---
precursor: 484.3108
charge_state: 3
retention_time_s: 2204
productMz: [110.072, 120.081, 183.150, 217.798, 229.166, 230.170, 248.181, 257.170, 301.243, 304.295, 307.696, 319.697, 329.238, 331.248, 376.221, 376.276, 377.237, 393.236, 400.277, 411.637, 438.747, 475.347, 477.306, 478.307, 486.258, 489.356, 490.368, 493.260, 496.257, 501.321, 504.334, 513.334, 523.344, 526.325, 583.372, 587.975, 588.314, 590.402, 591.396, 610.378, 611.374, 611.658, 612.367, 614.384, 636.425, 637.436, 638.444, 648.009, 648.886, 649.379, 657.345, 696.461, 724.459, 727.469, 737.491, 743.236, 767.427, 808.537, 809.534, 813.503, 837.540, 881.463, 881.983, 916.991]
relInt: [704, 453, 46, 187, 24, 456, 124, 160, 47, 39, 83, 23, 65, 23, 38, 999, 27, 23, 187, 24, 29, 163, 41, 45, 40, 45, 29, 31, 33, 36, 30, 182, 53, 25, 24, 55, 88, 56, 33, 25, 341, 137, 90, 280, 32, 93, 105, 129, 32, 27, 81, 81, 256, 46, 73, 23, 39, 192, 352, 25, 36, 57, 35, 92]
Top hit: (+229.16)-GLPNLITHK(+229.16) (prob. 99%)
Mods: a TMT 6/10/11-plex tag on the N-terminus and a TMT 6/10/11-plex tag on K9 | Calculated monoisotopic mass: 1449.9073 Da | Intensity explained: 52% | Cleavages seen: 6 of 8 | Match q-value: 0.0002 | Source protein: Zinc finger protein 800 (Zfp800, A0A0G2JY61) | Taxon: Rattus norvegicus | Residues the ladder does not order: G1-L2, P3-N4
Fragment ions: y1 (376.276), Imm-H (110.072), cleaved tag (230.170), b4 (611.374), y3 (614.384), b5 (724.459), b2 (400.277), y2 (513.334), y2++ (257.170), y3++ (307.696), a5 (696.461), y4 (727.469), p-H2O+++ (478.307), b6 (837.540), y7++ (526.325)

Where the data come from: organism=Rattus norvegicus. Digestion enzyme: trypsin. The peptide ions were fragmented by HCD; the mass spectrometer was Q Exactive HF.